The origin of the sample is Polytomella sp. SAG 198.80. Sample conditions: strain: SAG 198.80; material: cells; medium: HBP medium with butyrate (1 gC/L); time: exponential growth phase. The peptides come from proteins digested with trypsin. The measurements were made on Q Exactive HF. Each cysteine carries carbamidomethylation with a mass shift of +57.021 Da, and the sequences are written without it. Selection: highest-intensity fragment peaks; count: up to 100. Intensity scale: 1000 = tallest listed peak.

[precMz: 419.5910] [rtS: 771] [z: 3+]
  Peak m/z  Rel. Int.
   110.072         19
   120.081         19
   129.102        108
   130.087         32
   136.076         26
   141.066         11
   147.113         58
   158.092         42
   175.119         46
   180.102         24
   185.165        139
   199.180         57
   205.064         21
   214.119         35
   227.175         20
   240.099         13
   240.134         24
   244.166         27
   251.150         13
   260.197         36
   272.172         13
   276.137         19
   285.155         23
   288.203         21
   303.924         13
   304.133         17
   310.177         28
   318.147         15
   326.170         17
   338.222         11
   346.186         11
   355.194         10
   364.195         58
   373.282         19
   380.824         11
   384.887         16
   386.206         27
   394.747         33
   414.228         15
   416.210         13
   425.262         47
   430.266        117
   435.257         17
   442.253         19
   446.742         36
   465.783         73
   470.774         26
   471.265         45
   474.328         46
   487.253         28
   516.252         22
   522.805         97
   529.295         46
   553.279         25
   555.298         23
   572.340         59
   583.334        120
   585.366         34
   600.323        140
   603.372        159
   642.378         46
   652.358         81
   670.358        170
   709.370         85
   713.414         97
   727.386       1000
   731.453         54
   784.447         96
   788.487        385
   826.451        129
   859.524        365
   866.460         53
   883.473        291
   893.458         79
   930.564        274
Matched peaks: y1 147.113, y2 260.197, y3 373.282, y4 474.328, y5 603.372, y7 788.487, y7++ 394.747, y8 859.524, y8++ 430.266, y9 930.564, y9++ 465.783, y10++ 522.805, y11++ 572.340, y1-H2O 129.102, y1-NH3 130.087, y5-H2O 585.366, b3-NH3 310.177, a2 185.165, internal VNA 285.155, internal AGKE 386.206
Proposed peptide: LVNAAGKETLIK
Confidence: 99%
Modified residues: none
Calculated mass: 1255.7500 Da
Precursor mass error: +0.9 ppm
Bond coverage: 10 of 11
From protein: catalase (PPAR00522_LOCUS17514, A0A7S0VC05)
Likely interfering peptide: LLM[+15.9949]GVGSGTHIR (3+), giving y1 175.119, b2 227.175, y2 288.203, y3 425.262, y5 583.334, y6 670.358, y7 727.386, y8 826.451, y9 883.473